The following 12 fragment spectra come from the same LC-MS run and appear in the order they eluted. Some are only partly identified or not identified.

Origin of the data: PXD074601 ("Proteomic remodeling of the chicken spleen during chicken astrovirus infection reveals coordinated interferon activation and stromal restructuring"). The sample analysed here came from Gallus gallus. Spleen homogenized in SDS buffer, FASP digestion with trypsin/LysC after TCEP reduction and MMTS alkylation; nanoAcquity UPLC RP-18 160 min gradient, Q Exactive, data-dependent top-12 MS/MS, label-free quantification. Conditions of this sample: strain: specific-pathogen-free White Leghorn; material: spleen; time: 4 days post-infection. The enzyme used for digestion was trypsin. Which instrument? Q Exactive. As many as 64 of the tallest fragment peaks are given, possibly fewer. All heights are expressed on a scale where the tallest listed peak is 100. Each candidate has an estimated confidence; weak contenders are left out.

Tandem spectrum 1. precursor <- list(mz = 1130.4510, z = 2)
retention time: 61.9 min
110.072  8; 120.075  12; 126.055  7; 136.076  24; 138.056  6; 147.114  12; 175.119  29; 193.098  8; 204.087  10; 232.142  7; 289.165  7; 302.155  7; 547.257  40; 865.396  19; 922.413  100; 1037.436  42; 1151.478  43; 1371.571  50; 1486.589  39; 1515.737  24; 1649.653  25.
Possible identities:
#1 GYGGSSTYDGYNN[+0.9840]GGGGFGGGSGGR isolated at M+1 | 0.90
Mods: deamidation on N13
Matched intensity: 83%
Measured neutral mass: 2258.887 Da (M+1 peak)
Explained peaks: 136.076: immonium Y | 175.119: y1 | 193.098: a2 | 232.142: y2 | 289.165: y3 | 547.257: y7 | 865.396: y11 | 922.413: y12 | 1037.436: y13 | 1151.478: y14 | 1371.571: y16 | 1486.589: y17 | 1649.653: y18

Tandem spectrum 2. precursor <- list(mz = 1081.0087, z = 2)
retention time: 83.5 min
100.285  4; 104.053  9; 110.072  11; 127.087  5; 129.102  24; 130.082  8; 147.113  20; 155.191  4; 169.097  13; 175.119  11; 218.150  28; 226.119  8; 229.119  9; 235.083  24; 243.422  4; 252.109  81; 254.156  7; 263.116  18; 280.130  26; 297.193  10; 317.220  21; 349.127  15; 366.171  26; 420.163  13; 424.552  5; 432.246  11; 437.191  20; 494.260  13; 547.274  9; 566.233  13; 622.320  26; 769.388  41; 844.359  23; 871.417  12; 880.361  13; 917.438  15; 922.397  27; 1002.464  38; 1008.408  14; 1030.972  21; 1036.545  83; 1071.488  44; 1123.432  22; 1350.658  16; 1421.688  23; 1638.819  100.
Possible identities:
#1 NHNAEGN[+0.9840]AAQDPAVFGAEFAK isolated at M+2 | 0.85
#2 anything else | 0.15
Mods: deamidation on N7
Matched intensity: 56%
Protein: Uncharacterized protein (SIIL, A0A8V0Y3X9)
Measured neutral mass: 2160.003 Da (M+2 peak)
Explained peaks: 110.072: immonium H | 129.102: y1-H2O | 147.113: y1 | 169.097: internal PA | 218.150: y2 | 235.083: b2-NH3 | 252.109: b2 | 349.127: b3-NH3 | 420.163: b4-NH3 | 437.191: b4 | 494.260: y4 | 566.233: b5 | 622.320: y6 | 769.388: y7 | 880.361: b9 | 1008.408: b10 | 1036.545: y10 | 1071.488: p-NH3++ | 1123.432: b11 | 1350.658: y13 | 1421.688: y14

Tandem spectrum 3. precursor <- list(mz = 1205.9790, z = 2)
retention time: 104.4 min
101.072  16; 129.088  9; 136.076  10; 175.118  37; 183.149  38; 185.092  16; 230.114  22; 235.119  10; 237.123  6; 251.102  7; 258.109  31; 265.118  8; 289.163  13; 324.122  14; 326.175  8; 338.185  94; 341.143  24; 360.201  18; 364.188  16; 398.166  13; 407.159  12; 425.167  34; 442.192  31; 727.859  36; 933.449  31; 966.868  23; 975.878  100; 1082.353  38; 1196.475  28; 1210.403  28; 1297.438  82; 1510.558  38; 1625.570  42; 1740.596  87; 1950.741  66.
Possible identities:
#1 QETTPIN[+0.9840]DNVSQC[+45.9877]C[+45.9877]SSSYANR isolated at M+1 | 0.90
Mods: deamidation on N7, methylthio (MMTS) blocking on C13 and methylthio (MMTS) blocking on C14
Matched intensity: 71%
Protein: Albumin (ALB, A0A8V0XJ14)
Measured neutral mass: 2409.943 Da (M+1 peak)
Explained peaks: 101.072: a1 | 136.076: immonium Y | 175.118: y1 | 230.114: a2 | 251.102: internal SY | 258.109: b2 | 289.163: y2 | 341.143: b3-H2O | 360.201: y3 | 425.167: internal SSSY | 442.192: b4-H2O | 966.868: y17-H2O++ | 975.878: y17++ | 1082.353: y9 | 1196.475: p-H2O++ | 1210.403: y10 | 1297.438: y11 | 1510.558: y13 | 1625.570: y14 | 1740.596: y15 | 1950.741: y17

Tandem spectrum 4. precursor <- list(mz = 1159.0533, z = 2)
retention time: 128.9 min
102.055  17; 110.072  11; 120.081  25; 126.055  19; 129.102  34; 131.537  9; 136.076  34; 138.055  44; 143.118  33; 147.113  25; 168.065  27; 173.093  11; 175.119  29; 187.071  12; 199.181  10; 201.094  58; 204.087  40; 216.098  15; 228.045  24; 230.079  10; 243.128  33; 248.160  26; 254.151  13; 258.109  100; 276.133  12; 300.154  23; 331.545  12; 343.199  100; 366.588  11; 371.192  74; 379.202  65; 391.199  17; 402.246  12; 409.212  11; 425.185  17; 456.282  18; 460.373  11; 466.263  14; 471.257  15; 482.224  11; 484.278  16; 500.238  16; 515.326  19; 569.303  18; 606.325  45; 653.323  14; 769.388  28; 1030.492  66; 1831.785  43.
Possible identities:
#1 AEGIIEENTDNVNFYNIMTK isolated at M+2 | 0.90
Mods: none
Matched intensity: 62%
Measured neutral mass: 2316.092 Da (M+2 peak)
Explained peaks: 102.055: immonium E | 120.081: immonium F | 129.102: y1-H2O | 136.076: immonium Y | 147.113: y1 | 173.093: a2 | 187.071: internal EG | 216.098: internal NT | 230.079: internal DN | 248.160: y2 | 258.109: b3 | 300.154: internal EGI | 343.199: a4 | 371.192: b4 | 379.202: y3 | 391.199: internal YNI | 425.185: internal NFY | 456.282: a5 | 466.263: b5-H2O | 484.278: b5 | 606.325: y5 | 769.388: y6 | 1030.492: y8 | 1831.785: y15

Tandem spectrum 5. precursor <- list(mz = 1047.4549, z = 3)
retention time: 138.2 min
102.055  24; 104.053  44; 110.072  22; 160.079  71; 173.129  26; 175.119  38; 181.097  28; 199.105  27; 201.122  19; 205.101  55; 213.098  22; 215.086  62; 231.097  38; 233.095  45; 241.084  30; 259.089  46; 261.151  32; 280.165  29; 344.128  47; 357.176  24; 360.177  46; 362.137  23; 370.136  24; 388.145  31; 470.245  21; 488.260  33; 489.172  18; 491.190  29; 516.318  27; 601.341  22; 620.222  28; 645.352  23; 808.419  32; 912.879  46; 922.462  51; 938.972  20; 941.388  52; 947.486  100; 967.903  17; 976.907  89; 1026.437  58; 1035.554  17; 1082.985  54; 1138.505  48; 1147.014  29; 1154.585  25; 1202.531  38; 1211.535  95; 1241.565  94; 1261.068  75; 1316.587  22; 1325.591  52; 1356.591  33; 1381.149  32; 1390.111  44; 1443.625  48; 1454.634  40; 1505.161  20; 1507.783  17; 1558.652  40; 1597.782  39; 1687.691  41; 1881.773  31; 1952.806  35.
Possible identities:
#1 MTEEEVEQLVAGHEDSN[+0.9840]GC[+45.9877]INYEELVR | 0.99
Mods: deamidation on N17 and methylthio (MMTS) blocking on C19
Matched intensity: 67%
Protein: Myosin light polypeptide 6 (MYL6, P02607)
Measured neutral mass: 3139.343 Da
Explained peaks: 102.055: immonium E | 104.053: immonium M | 110.072: immonium H | 175.119: y1 | 205.101: a2 | 215.086: b2-H2O | 231.097: internal TE | 233.095: b2 | 344.128: b3-H2O | 357.176: internal VEQ | 362.137: b3 | 516.318: y4 | 620.222: b5 | 645.352: y5 | 808.419: y6 | 912.879: y15++ | 922.462: y7 | 941.388: y16++ | 967.903: y17-H2O++ | 976.907: y17++ | 1026.437: y18++ | 1035.554: y8 | 1082.985: y19++ | 1138.505: y20-NH3++ | 1147.014: y20++ | 1202.531: y21-H2O++ | 1211.535: y21++ | 1241.565: y10 | 1261.068: y22++ | 1325.591: y23++ | 1356.591: y11 | 1390.111: y24++ | 1443.625: y12 | 1454.634: y25++ | 1505.161: y26++ | 1558.652: y13 | 1687.691: y14 | 1881.773: y16 | 1952.806: y17

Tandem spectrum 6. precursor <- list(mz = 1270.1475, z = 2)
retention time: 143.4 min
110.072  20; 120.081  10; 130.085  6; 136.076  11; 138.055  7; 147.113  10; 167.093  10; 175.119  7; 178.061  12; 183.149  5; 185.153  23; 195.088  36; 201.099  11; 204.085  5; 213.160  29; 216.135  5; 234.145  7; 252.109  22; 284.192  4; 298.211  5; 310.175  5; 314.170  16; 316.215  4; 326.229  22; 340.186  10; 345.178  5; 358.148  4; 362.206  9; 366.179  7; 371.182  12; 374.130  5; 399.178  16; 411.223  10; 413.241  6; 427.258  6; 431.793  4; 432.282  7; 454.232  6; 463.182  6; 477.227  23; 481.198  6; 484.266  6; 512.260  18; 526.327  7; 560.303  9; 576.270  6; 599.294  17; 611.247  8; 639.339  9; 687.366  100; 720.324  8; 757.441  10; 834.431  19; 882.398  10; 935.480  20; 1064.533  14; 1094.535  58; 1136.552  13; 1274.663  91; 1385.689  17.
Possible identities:
#1 VILAEFDYNAQPLETFPIDQSK isolated at M+1 | 0.99
Mods: none
Matched intensity: 51%
Protein: Sulfide:quinone oxidoreductase, mitochondrial (SQOR, A0A8V0YSC1)
Measured neutral mass: 2538.280 Da (M+1 peak)
Explained peaks: 120.081: immonium F | 130.085: y1-NH3 | 136.076: immonium Y | 147.113: y1 | 213.160: b2 | 216.135: y2-H2O | 234.145: y2 | 298.211: internal ILA | 314.170: internal LAE | 340.186: internal PLE | 345.178: y3-NH3 | 362.206: y3 | 427.258: internal ILAE | 454.232: internal PIDQ | 463.182: internal AEFD | 477.227: y4 | 526.327: b5 | 687.366: y6 | 834.431: y7 | 935.480: y8 | 1064.533: y9 | 1136.552: b10 | 1274.663: y11 | 1385.689: y12-NH3

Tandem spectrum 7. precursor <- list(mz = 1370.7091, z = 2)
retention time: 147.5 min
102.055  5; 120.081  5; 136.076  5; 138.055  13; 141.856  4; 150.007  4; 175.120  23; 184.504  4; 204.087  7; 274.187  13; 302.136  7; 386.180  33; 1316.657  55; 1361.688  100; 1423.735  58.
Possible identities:
#1 RNDYQLIGIQDGYLSLLTESGEVR isolated at M+1 | 0.60
#2 anything else | 0.40
Measured neutral mass: 2739.404 Da (M+1 peak)
Explained peaks: 102.055: immonium E | 136.076: immonium Y | 175.120: y1 | 274.187: y2 | 386.180: b3 | 1316.657: b11 | 1361.688: p-NH3++ | 1423.735: y13

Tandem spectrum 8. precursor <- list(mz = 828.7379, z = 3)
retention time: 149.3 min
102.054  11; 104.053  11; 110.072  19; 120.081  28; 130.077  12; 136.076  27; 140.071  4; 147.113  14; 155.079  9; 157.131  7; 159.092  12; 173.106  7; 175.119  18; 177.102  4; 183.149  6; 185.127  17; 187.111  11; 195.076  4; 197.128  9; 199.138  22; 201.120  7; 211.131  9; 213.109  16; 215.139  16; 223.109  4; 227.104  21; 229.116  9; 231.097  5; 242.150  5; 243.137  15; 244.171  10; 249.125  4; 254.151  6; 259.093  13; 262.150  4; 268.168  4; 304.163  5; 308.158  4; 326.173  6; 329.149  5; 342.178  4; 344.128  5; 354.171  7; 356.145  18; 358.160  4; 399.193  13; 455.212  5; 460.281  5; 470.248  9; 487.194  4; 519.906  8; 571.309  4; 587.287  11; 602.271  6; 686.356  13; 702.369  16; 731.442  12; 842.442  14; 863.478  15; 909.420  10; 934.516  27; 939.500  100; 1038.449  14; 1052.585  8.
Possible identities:
#1 ETIEEVEEMLN[+0.9840]NLPGVTSVHSR | 0.35
#2 ETIEEVEEMLNN[+0.9840]LPGVTSVHSR | 0.30
#3 ETIEEVEEMLNNLPGVTSVHSR isolated at M+1 | 0.25
Protein: 26S proteasome non-ATPase regulatory subunit 13 (PSMD13, P84169)
Measured neutral mass: 2483.192 Da
Explained peaks (best match): 102.054: a1 | 104.053: immonium M | 110.072: immonium H | 175.119: y1 | 231.097: b2 | 254.151: internal PGV | 262.150: y2 | 268.168: internal LPG | 326.173: b3-H2O | 358.160: internal EEV | 455.212: b4-H2O | 470.248: y9++ | 602.271: b5 | 686.356: y6 | 842.442: y8 | 939.500: y9 | 1052.585: y10

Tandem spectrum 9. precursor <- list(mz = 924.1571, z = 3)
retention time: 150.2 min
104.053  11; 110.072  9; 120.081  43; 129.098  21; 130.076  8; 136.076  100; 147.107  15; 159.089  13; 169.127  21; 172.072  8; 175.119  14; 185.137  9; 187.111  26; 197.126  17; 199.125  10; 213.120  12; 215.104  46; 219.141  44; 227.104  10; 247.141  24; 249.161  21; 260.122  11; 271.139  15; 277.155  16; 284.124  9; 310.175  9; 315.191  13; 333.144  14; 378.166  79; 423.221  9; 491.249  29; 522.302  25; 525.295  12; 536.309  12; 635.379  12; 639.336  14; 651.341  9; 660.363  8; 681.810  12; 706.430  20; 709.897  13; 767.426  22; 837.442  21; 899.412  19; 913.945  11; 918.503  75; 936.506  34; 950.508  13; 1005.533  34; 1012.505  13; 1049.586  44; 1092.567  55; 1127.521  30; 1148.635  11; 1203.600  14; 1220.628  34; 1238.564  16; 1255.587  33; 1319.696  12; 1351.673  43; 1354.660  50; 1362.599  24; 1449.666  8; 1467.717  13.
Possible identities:
#1 VPPEVIDSVIVGNVMQSSPDAIYIAR isolated at M+1 | 0.99
Mods: none
Matched intensity: 47%
Protein: Acetyl-CoA acyltransferase 2 (ACAA2, A0A8V0Y9E4)
Measured neutral mass: 2769.449 Da (M+1 peak)
Explained peaks: 104.053: immonium M | 136.076: immonium Y | 172.072: internal GN | 175.119: y1 | 197.126: b2 | 227.104: internal PE | 249.161: internal IY-CO | 271.139: internal VGN | 277.155: internal IY | 284.124: internal PDA | 423.221: b4 | 522.302: b5 | 536.309: internal PPEVI | 635.379: b6 | 706.430: y6 | 837.442: b8 | 918.503: y8 | 936.506: b9 | 1005.533: y9 | 1049.586: b10 | 1092.567: y10 | 1148.635: b11 | 1203.600: y11-NH3 | 1220.628: y11 | 1319.696: b13 | 1351.673: y12

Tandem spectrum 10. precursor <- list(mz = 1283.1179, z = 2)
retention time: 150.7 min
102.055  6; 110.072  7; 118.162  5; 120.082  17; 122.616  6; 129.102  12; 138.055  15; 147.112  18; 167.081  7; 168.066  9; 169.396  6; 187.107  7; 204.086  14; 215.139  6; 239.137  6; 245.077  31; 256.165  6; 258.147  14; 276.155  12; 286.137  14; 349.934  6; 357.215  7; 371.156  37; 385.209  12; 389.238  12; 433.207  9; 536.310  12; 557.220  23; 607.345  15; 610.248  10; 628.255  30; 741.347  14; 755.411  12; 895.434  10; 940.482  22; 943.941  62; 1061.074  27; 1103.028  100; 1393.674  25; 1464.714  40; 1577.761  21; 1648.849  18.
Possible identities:
#1 EDIPSGEGEAIATSQHWFAFLEK isolated at M+3 | 0.99
Mods: none
Matched intensity: 60%
Protein: Astrocytic phosphoprotein PEA-15 (LOC107049501, A0A3Q2UPE8)
Measured neutral mass: 2564.221 Da (M+3 peak)
Explained peaks: 102.055: a1 | 110.072: immonium H | 120.082: immonium F | 129.102: y1-H2O | 147.112: y1 | 245.077: b2 | 256.165: internal AIA | 258.147: y2-H2O | 276.155: y2 | 357.215: internal AIAT | 371.156: internal PSGE | 385.209: internal EAIA | 389.238: y3 | 536.310: y4 | 557.220: internal PSGEGE | 607.345: y5 | 940.482: y7 | 1103.028: y20++ | 1393.674: y11 | 1464.714: y12 | 1648.849: y14

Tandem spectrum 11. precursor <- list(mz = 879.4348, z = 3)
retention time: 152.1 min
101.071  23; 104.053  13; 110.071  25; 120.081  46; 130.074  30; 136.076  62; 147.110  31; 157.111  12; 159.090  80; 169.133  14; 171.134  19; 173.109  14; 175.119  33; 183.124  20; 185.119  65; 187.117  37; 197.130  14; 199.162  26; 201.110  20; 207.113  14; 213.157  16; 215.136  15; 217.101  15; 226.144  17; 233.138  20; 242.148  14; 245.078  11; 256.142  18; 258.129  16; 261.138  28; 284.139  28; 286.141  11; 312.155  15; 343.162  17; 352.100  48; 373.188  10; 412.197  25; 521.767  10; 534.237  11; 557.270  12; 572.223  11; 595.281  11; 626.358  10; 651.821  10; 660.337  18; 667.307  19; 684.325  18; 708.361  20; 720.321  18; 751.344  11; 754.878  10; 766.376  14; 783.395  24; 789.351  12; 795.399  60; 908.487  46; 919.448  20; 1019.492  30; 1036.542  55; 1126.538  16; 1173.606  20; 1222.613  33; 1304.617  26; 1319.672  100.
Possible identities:
#1 VVNGQDAVPYSWPWQISLQYER isolated at M+1 | 0.90
Mods: none
Matched intensity: 43%
Protein: Chymotrypsin like elastase 3B (CELA3B, A0A8V0YWP8)
Measured neutral mass: 2635.283 Da (M+1 peak)
Explained peaks: 101.071: immonium Q | 136.076: immonium Y | 159.090: immonium W | 175.119: y1 | 286.141: internal DAV | 412.197: internal PWQ | 534.237: internal PYSW | 595.281: y4 | 651.821: y10-NH3++ | 660.337: y10++ | 667.307: b7-NH3 | 684.325: b7 | 708.361: y5 | 766.376: b8-NH3 | 783.395: b8 | 795.399: y6 | 908.487: y7 | 1036.542: y8 | 1222.613: y9 | 1319.672: y10

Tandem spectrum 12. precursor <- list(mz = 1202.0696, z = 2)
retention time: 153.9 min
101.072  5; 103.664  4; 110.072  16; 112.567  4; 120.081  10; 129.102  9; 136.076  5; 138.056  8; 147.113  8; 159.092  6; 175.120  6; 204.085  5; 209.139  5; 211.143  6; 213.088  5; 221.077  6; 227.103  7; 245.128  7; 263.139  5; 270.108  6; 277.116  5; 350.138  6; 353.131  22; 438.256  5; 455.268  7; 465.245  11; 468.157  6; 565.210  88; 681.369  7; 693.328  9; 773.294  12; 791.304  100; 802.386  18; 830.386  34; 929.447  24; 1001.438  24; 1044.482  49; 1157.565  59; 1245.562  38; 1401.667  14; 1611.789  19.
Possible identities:
#1 VYGEMLHVDIPFPIPEPDGC[+45.9877]K isolated at M+1 | 0.99
Mods: methylthio (MMTS) blocking on C20
Matched intensity: 85%
Protein: NPC intracellular cholesterol transporter 2 (NPC2, Q5ZJS7)
Measured neutral mass: 2402.125 Da (M+1 peak)
Explained peaks: 110.072: immonium H | 120.081: immonium F | 129.102: y1-H2O | 136.076: immonium Y | 147.113: y1 | 211.143: internal IP | 213.088: internal PD | 227.103: internal PE | 245.128: b2-H2O | 263.139: b2 | 270.108: internal PDG | 353.131: y3 | 455.268: internal IPFP | 465.245: internal LHVD | 468.157: y4 | 565.210: y5 | 693.328: b6 | 773.294: y7-H2O | 791.304: y7 | 802.386: a7 | 830.386: b7 | 929.447: b8 | 1001.438: y9 | 1044.482: b9 | 1157.565: b10 | 1245.562: y11